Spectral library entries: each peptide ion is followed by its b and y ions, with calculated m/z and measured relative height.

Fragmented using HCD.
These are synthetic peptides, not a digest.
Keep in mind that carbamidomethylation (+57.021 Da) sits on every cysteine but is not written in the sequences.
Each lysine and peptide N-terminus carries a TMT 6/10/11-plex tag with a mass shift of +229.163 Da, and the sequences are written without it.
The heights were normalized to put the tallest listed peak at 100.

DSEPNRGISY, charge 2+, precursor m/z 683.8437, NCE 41
182.081 (I=19) (y1)
269.113 (I=19) (y2)
345.197 (I=40) (b1)
432.229 (I=25) (b2)
464.738 (I=16) (b6^2)
493.249 (I=7) (b7^2)
549.791 (I=5) (b8^2)
561.272 (I=100) (b3)
593.307 (I=8) (b9^2)
595.320 (I=5) (y5)
658.325 (I=5) (b4)
709.363 (I=3) (y6)
772.367 (I=19) (b5)
806.416 (I=39) (y7)
935.458 (I=3) (y8)
1022.490 (I=39) (y9)

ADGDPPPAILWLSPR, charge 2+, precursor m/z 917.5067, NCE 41
175.119 (I=5) (y1)
272.172 (I=11) (y2)
301.207 (I=11) (b1)
359.204 (I=5) (y3)
416.234 (I=28) (b2)
472.288 (I=4) (y4)
473.256 (I=9) (b3)
575.343 (I=2) (y10^2)
588.283 (I=100) (b4)
658.367 (I=5) (y5)
685.335 (I=10) (b5)
771.451 (I=4) (y6)
884.535 (I=2) (y7)
950.478 (I=7) (b8)
955.572 (I=2) (y8)
1052.625 (I=7) (y9)
1063.562 (I=3) (b9)
1149.678 (I=7) (y10)
1176.646 (I=2) (b10)
1246.731 (I=70) (y11)

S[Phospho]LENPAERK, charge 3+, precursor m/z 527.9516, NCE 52
266.692 (I=27) (y2^2)
331.213 (I=4) (y3^2)
366.732 (I=2) (y4^2)
376.276 (I=100) (y1)
397.169 (I=26) (b1)
415.258 (I=30) (y5^2)
510.253 (I=2) (b2)
532.377 (I=5) (y2)
536.801 (I=7) (y7^2)
593.343 (I=4) (y8^2)
639.295 (I=9) (b3)
661.419 (I=2) (y3)
732.457 (I=3) (y4)
753.338 (I=15) (b4)
829.509 (I=9) (y5)
943.552 (I=4) (y6)
1072.595 (I=3) (y7)

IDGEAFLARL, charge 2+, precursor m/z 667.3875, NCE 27
132.102 (I=3) (y1)
288.203 (I=3) (y2)
343.254 (I=37) (b1)
359.240 (I=5) (y3)
458.281 (I=100) (b2)
472.324 (I=3) (y4)
515.303 (I=3) (b3)
601.840 (I=63) (b9^2)
619.393 (I=3) (y5)
644.345 (I=35) (b4)
690.430 (I=29) (y6)
715.382 (I=16) (b5)
819.472 (I=3) (y7)
862.451 (I=21) (b6)
876.494 (I=43) (y8)
975.535 (I=11) (b7)
991.521 (I=19) (y9)
1046.572 (I=6) (b8)

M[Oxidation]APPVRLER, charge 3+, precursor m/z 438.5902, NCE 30
175.119 (I=82) (y1)
209.126 (I=1) (y3^2)
287.177 (I=3) (y4^2)
304.162 (I=8) (y2)
336.711 (I=3) (y5^2)
377.206 (I=20) (b1)
433.764 (I=44) (y7^2)
448.243 (I=66) (b2)
469.283 (I=100) (y8^2)
545.295 (I=6) (b3)
570.326 (I=23) (b8^2)
573.347 (I=1) (y4)
672.415 (I=1) (y5)
741.417 (I=1) (b5)
769.468 (I=3) (y6)
866.521 (I=4) (y7)
937.558 (I=3) (y8)

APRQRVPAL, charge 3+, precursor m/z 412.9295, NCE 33
132.102 (I=100) (y1)
203.139 (I=12) (y2)
277.684 (I=71) (b3^2)
278.184 (I=18) (y5^2)
300.192 (I=71) (y3)
301.207 (I=65) (b1)
341.714 (I=12) (b4^2)
342.214 (I=12) (y6^2)
398.260 (I=12) (b2)
399.260 (I=41) (y4)
419.764 (I=59) (b5^2)
420.264 (I=24) (y7^2)
468.791 (I=35) (y8^2)
469.298 (I=24) (b6^2)
517.825 (I=12) (b7^2)
553.343 (I=12) (b8^2)
555.361 (I=12) (y5)
683.420 (I=29) (y6)

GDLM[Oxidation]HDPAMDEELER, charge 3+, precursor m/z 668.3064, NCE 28
175.119 (I=5) (y1)
400.202 (I=12) (b5^2)
402.219 (I=11) (b2)
417.246 (I=2) (y3)
457.716 (I=100) (b6^2)
506.242 (I=3) (b7^2)
515.303 (I=7) (b3)
541.761 (I=9) (b8^2)
545.248 (I=16) (y9^2)
602.761 (I=2) (y10^2)
662.338 (I=22) (b4)
664.794 (I=4) (b10^2)
671.291 (I=3) (y11^2)
675.331 (I=7) (y5)
790.358 (I=9) (y6)
793.837 (I=2) (b12^2)
799.397 (I=3) (b5)
914.424 (I=7) (b6)
921.398 (I=11) (y7)
992.435 (I=6) (y8)
1089.488 (I=67) (y9)
1204.515 (I=6) (y10)

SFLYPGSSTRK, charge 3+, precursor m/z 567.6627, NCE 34
266.692 (I=2) (y2^2)
317.202 (I=27) (b1)
360.732 (I=6) (y4^2)
376.276 (I=38) (y1)
404.248 (I=4) (y5^2)
432.759 (I=3) (y6^2)
464.271 (I=40) (b2)
481.285 (I=44) (y7^2)
562.817 (I=39) (y8^2)
577.355 (I=100) (b3)
619.359 (I=20) (y9^2)
663.356 (I=11) (b10^2)
692.893 (I=31) (y10^2)
740.418 (I=66) (b4)
807.489 (I=2) (y5)
864.510 (I=3) (y6)
894.492 (I=4) (b6)
961.563 (I=33) (y7)
981.524 (I=4) (b7)
1124.626 (I=6) (y8)

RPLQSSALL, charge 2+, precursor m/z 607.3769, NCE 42
132.102 (I=12) (y1)
245.186 (I=18) (y2)
362.737 (I=13) (b4^2)
386.271 (I=20) (b1)
406.253 (I=25) (b5^2)
449.769 (I=100) (b6^2)
485.288 (I=59) (b7^2)
541.830 (I=12) (b8^2)
596.408 (I=6) (b3)
724.467 (I=4) (b4)
811.499 (I=4) (b5)
828.483 (I=1) (y8)
898.531 (I=19) (b6)
969.568 (I=21) (b7)
1082.652 (I=2) (b8)